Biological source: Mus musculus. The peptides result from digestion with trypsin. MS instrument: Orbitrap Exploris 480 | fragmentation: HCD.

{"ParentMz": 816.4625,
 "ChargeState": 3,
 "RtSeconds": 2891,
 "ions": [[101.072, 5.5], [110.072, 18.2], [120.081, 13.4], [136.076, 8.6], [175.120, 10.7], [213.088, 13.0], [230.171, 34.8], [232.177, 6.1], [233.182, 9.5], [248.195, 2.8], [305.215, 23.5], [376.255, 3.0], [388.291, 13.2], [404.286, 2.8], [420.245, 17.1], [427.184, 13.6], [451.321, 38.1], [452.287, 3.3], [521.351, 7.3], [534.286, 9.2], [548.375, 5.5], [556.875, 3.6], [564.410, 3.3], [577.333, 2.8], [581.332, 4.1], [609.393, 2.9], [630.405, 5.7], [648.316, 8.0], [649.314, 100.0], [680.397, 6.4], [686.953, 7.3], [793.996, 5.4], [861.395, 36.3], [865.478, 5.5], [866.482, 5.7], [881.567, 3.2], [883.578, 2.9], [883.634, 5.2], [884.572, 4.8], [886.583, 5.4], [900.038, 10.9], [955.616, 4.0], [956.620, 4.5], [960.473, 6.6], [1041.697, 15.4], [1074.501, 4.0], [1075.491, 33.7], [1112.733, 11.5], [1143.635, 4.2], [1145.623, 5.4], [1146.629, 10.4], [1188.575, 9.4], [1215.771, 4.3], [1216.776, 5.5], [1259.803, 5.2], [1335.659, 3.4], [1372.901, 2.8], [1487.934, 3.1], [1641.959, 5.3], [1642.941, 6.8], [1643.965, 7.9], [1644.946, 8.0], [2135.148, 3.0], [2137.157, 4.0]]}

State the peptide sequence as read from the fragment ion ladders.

The neutral mass of the precursor (m/z 816.4625, 3+) is 2446.366 Da.

The y series goes from the C-terminus, and its starting value is water plus a proton (19.018):
y1 451.321: +432.303 = K(+304.21)
y2 883.634: +432.313 = K(+304.21)
y4 1041.697: +158.063 = maybe A + S, or G + T; order not shown
y5 1112.733: +71.036 = A
y6 1259.803: +147.070 = F
y7 1372.901: +113.098 = L/I
Step from the last y ion to MH+: 1074.47 = residues not identified by this step

b series read N-terminus first; origin at a proton (1.007):
b1 420.245: +419.238 = D with the terminal +304.21
b2 534.286: +114.041 = N
b3 649.314: +115.028 = D
b5 861.395: +212.081 = maybe D + P; order not shown
b6 960.473: +99.078 = V
b7 1075.491: +115.018 = D
b8 1188.575: +113.084 = L/I
b9 1335.659: +147.084 = F

Together the steps give [TMTpro]-DND(212.081 Da)VDLFA(158.063 Da)K[TMTpro]K[TMTpro], with each open stretch written as its mass. L stands for leucine or isoleucine, which have the same mass.

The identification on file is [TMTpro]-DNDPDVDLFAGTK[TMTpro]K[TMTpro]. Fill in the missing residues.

212.081 = PD (calculated 212.080)
158.063 = GT (calculated 158.069)
The peptide's calculated mass is 2446.353 Da.

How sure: very high
Peak identities: 649.31 -> b3 | 451.32 -> y1 | 861.40 -> b5 | 1075.49 -> b7 | 305.22 -> cleaved tag | 420.25 -> b1 | 1041.70 -> y4 | 427.18 -> DPDV internal | 120.08 -> imm(F) | 213.09 -> DP internal | 1112.73 -> y5 | 900.04 -> y11^2+ | 1188.58 -> b8 | 534.29 -> b2 | 686.95 -> y7^2+ | 521.35 -> y4^2+ | 960.47 -> b6 | 630.41 -> y6^2+ | 794.00 -> y9^2+ | 1259.80 -> y6 | 883.63 -> y2 | 556.88 -> y5^2+ | 1335.66 -> b9 | 1372.90 -> y7